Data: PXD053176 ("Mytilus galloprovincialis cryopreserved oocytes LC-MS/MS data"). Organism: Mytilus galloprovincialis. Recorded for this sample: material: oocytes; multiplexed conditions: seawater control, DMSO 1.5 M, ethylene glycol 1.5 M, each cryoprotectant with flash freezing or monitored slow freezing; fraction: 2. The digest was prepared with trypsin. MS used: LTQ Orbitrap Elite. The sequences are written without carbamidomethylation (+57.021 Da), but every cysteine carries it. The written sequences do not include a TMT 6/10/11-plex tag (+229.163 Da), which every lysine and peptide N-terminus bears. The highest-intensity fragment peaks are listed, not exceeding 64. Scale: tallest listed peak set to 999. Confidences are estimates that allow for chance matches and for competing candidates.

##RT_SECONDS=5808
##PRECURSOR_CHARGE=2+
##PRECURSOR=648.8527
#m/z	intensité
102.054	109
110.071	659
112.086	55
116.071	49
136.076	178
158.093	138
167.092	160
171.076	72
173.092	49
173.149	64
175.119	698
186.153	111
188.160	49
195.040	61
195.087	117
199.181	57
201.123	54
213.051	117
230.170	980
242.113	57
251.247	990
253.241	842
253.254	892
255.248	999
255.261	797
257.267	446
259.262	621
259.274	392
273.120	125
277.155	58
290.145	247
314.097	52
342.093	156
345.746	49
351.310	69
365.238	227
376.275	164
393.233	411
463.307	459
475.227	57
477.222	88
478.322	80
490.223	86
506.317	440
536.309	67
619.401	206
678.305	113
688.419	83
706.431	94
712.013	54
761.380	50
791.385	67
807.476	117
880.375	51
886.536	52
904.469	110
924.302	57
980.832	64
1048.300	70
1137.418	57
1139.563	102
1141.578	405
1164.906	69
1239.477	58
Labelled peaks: 175.119 y1; 290.145 y2; 490.223 y4; 678.305 y6; 791.385 y7; 904.469 y8; 393.233 b1; 506.317 b2; 619.401 b3; 706.431 b4; 807.476 b5; 158.093 y1-NH3; 273.120 y2-NH3; 688.419 b4-H2O; 365.238 a1; 478.322 a2; 102.054 immonium E; 112.086 immonium R-NH3; 136.076 immonium Y; 230.170 intact tag
ID: YLISTAEDR
Reliability: 99%
Modifications: only the fixed ones
Formula: C54[13C]4H94N13[15N]O19
Calculated mass: 1295.6924 Da
Precursor mass error: -1.2 ppm
Explained intensity: 31%
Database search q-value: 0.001
Organism: Mytilus galloprovincialis
Neutral mass: 1295.691 Da
Residues whose order the peaks leave open: A6-E7